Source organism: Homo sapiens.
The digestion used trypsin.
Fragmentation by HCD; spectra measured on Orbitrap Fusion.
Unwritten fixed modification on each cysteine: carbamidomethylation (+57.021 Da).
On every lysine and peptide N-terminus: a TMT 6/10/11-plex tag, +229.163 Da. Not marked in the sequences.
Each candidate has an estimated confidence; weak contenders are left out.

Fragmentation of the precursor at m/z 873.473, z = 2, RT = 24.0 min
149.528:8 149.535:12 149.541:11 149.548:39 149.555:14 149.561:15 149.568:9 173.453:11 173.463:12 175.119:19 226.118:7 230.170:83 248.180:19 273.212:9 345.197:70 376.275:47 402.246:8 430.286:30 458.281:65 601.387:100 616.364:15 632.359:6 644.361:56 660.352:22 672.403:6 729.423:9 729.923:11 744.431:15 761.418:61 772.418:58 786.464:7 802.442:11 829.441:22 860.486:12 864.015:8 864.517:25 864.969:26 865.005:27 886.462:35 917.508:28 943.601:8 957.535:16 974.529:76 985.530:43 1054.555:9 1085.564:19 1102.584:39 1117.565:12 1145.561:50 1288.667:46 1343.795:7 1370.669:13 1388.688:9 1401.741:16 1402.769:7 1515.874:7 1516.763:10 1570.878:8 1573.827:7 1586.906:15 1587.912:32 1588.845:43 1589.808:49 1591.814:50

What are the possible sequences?
DIWQGGVCPQK
Confidence: 99%
Lower-ranked matches: none found

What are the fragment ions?
PQ internal (226.118), cleaved tag (230.170), b1 (345.197), y1 (376.275), a2 (430.286), b2 (458.281), y3 (601.387), a3 (616.364), b3 (644.361), y4 (761.418), b4 (772.418), b5 (829.441), y5 (860.486), b6 (886.462), y6 (917.508), a7 (957.535), y7 (974.529), b7 (985.530), y8-NH3 (1085.564), y8 (1102.584), a8 (1117.565), b8 (1145.561), y9 (1288.667), b10 (1370.669), y10 (1401.741)

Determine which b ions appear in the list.
b1, b2, b3, b4, b5, b6, b7, b8 and b10.

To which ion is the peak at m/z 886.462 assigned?
The identity of the m/z 886.462 peak is b6: the first 6 residues (DIWQGG), charge 1+.